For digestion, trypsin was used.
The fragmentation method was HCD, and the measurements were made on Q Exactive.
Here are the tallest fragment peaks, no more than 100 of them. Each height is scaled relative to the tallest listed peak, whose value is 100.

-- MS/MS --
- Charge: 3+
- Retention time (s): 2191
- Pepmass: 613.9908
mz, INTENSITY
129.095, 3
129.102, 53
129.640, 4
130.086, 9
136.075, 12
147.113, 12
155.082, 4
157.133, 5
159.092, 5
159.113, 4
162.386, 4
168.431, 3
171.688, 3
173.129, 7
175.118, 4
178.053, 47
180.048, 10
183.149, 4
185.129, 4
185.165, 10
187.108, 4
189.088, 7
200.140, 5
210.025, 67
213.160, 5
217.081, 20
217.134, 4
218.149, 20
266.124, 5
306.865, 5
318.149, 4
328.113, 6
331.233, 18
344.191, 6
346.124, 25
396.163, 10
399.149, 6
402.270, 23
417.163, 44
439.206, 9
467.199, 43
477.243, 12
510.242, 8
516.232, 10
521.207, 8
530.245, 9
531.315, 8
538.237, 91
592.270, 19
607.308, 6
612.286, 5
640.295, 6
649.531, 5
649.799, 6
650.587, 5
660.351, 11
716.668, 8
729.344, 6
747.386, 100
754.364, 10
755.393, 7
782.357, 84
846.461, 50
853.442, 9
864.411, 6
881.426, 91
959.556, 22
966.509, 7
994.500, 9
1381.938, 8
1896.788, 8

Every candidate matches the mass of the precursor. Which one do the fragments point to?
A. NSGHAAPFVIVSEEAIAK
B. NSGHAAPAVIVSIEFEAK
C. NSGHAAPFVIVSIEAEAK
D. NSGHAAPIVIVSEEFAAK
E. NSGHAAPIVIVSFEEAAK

A, namely NSGHAAPFVIVSEEAIAK. The counts of b and y ions that match are 15 for A, 7 for B, 13 for C, 6 for D and 6 for E.

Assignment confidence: almost certain, 99%
Matched peaks:
| m/z | ion |
|---|---|
| 129.102 | y1-18 |
| 130.086 | y1-17 |
| 147.113 | y1 |
| 157.133 | internal AI-28 |
| 159.113 | internal VS-28 |
| 185.129 | internal AI |
| 185.165 | internal VI-28 |
| 187.108 | internal VS |
| 189.088 | internal SE-28 |
| 200.140 | y2-18 |
| 213.160 | internal VI |
| 217.081 | internal SE |
| 218.149 | y2 |
| 266.124 | internal GHA |
| 318.149 | b7^2 |
| 328.113 | internal SEE-18 |
| 331.233 | y3 |
| 346.124 | internal SEE |
| 396.163 | b4 |
| 402.270 | y4 |
| 417.163 | internal SEEA |
| 439.206 | a5 |
| 467.199 | b5 |
| 510.242 | a6 |
| 521.207 | b6-17 |
| 531.315 | y5 |
| 538.237 | b6 |
| 660.351 | y6 |
| 747.386 | y7 |
| 754.364 | a8 |
| 782.357 | b8 |
| 846.461 | y8 |
| 881.426 | b9 |
| 966.509 | a10 |
| 994.500 | b10 |